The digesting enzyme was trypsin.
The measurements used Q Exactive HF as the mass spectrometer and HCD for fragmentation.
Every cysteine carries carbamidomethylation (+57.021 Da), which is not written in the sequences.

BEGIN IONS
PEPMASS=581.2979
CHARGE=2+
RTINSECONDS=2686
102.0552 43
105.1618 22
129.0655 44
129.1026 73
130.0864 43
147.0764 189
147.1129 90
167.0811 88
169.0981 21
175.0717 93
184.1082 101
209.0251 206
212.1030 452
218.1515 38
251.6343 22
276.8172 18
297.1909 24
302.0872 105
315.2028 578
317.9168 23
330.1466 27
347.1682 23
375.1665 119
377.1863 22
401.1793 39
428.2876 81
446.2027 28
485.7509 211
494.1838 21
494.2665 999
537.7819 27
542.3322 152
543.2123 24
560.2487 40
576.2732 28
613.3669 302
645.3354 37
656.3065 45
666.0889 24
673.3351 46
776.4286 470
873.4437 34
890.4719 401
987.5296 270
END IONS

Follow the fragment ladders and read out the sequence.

The neutral mass is 1160.581 Da for the 2+ precursor at m/z 581.2979.

y series, C-terminal end first, starting from the mass of water plus a proton (19.018):
y1 147.1129: +128.0951 = K
y2 218.1515: +71.0386 = A
y3 315.2028: +97.0513 = P
y4 428.2876: +113.0848 = L/I
y5 542.3322: +114.0446 = N
y6 613.3669: +71.0347 = A
y7 776.4286: +163.0617 = Y
y8 890.4719: +114.0433 = N
y9 987.5296: +97.0577 = P
Between the last y ion and the whole peptide (MH+): 174.06 = a mass that would fit S + S

What the steps support is <174.06>PNYANLPAK; they leave the rest open. I and L are not distinguished.

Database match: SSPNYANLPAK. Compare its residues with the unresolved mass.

SS accounts for the 174.06 gap (calc. 174.064).
The peptide's calculated mass is 1160.583 Da.

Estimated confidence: firm
Identified fragments:
- 129.1026: y1-H2O
- 130.0864: y1-NH3
- 147.0764: a2
- 147.1129: y1
- 169.0981: PA internal
- 175.0717: b2
- 184.1082: PN-CO internal
- 212.1030: PN internal
- 218.1515: y2
- 297.1909: y3-H2O
- 315.2028: y3
- 375.1665: PNY internal
- 428.2876: y4
- 446.2027: PNYA internal
- 485.7509: y9-NH3++
- 494.2665: y9++
- 537.7819: y10++
- 542.3322: y5
- 560.2487: PNYAN internal
- 613.3669: y6
- 673.3351: PNYANL internal
- 776.4286: y7
- 873.4437: y8-NH3
- 890.4719: y8
- 987.5296: y9